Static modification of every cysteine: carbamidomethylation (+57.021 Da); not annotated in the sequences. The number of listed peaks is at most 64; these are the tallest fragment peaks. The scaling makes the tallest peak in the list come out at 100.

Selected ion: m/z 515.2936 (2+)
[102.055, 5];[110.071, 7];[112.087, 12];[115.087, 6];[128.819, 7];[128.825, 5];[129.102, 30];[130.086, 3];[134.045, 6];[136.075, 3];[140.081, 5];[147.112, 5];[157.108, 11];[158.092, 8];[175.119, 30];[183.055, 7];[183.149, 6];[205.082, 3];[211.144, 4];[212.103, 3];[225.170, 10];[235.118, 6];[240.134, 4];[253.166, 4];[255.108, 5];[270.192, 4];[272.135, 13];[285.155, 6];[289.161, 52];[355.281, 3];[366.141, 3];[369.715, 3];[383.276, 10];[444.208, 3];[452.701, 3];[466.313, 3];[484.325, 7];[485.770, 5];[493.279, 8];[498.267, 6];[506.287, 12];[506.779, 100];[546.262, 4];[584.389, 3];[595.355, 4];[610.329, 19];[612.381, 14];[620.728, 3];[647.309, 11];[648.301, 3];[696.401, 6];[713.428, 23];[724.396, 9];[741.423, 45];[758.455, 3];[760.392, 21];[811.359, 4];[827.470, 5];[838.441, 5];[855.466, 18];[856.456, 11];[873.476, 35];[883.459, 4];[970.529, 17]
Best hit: RLLTQENR - very high, 99%
PTMs: none
Formula: C42H76N16O14
Explained intensity: 68%
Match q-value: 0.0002
From protein: Glycogen debranching enzyme (AGL, P35573)
Neutral mass: 1028.573 Da
Explained peaks: 102.055 immonium E | 112.087 immonium R-NH3 | 157.108 y1-H2O | 158.092 y1-NH3 | 175.119 y1 | 253.166 b2-NH3 | 270.192 b2 | 272.135 y2-NH3 | 289.161 y2 | 355.281 a3 | 383.276 b3 | 466.313 b4-H2O | 484.325 b4 | 506.287 prec-H2O++ | 506.779 prec-NH3++ | 546.262 y4 | 584.389 a5 | 595.355 b5-NH3 | 612.381 b5 | 647.309 y5 | 713.428 a6 | 724.396 b6-NH3 | 741.423 b6 | 760.392 y6 | 827.470 a7 | 838.441 b7-NH3 | 855.466 b7 | 856.456 y7-NH3 | 873.476 y7

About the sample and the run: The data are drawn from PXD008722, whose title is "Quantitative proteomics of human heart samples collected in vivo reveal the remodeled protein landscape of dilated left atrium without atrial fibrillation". The specimen is from Homo sapiens. Conditions of this sample: material: right atrium biopsy; clinical group: mitral valve regurgitation; fraction: 11. Protein cleavage by trypsin. Fragmentation: HCD; instrument: Q Exactive.